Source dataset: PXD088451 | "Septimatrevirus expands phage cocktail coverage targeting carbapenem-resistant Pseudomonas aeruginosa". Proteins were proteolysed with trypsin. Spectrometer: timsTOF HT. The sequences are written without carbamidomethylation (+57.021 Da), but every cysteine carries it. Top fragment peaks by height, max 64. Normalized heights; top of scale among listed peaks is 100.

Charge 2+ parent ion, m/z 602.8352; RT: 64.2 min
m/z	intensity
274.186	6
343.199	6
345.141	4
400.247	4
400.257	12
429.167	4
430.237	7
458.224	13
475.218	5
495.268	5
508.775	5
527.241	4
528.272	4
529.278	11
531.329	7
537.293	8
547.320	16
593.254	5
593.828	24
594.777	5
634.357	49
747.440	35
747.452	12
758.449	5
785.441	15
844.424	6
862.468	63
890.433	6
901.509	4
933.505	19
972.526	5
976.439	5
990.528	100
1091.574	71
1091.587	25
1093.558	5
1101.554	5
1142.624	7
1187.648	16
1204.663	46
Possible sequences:
* LTGADLSFGPVK: 99%
Elemental formula: C55H89N13O17
Monoisotopic mass: 1203.6499 Da
Matched intensity: 71%
Observed mass: 1203.656 Da
Order not fixed by the main ion series: G9-K12
Matched peaks: 343.20 b4, 345.14 int TGAD, 400.26 y4, 458.22 b5, 547.32 y5, 593.83 p-H2O++, 634.36 y6, 747.44 y7, 844.42 b9-H2O, 862.47 y8, 933.51 y9, 990.53 y10, 1091.57 y11, 1204.66 p